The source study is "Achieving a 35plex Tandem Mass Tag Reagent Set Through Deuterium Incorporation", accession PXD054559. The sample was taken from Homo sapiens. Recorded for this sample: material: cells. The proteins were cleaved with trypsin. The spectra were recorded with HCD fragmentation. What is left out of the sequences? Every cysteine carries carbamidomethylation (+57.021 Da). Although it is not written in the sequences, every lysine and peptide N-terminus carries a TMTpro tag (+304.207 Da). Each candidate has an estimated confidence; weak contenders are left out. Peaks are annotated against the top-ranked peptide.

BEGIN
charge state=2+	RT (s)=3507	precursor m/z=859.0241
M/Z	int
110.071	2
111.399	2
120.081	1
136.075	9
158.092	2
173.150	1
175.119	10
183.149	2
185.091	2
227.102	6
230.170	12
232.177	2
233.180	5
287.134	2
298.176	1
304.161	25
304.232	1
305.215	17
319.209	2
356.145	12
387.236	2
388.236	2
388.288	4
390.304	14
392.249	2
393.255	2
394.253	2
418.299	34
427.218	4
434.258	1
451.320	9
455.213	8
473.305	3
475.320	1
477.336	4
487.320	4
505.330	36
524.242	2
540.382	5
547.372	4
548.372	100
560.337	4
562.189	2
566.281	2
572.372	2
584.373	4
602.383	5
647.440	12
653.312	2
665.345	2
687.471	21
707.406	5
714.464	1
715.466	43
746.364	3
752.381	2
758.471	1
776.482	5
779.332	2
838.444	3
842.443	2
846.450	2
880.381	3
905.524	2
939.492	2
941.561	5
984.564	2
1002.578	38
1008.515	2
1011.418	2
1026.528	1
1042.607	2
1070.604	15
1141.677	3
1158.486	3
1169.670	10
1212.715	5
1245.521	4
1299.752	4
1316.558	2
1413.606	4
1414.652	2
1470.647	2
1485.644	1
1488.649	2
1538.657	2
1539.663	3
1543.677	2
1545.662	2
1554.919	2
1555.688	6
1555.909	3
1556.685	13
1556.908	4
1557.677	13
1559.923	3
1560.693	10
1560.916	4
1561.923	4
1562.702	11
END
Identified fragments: {"int. SP": 185.091, "int. PE": 227.102, "int. SPI": 298.176, "intact tag": 305.215, "int. PEE": 356.145, "a1+": 390.304, "b1+": 418.299, "y1+": 451.320, "int. PEEV": 455.213, "a2+": 477.336, "b2-H2O+": 487.320, "b2+": 505.330, "y2+": 548.372, "int. PIPEE": 566.281, "b3-H2O+": 584.373, "b3+": 602.383, "y3+": 647.440, "int. PIPEEV": 665.345, "a4+": 687.471, "b4+": 715.466, "y4-H2O+": 758.471, "y4+": 776.482, "y5+": 905.524, "b6+": 941.561, "y6-H2O+": 984.564, "y6+": 1002.578, "a7+": 1042.607, "b7+": 1070.604, "a8+": 1141.677, "b8+": 1169.670, "y8+": 1212.715, "y9+": 1299.752}
Leading candidate: LSPIPEEVPK
Match confidence: high
Bond coverage: 9 of 9
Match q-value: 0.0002
Source protein: Remodeling and spacing factor 1 (RSF1, Q96T23)
Neutral mass: 1716.034 Da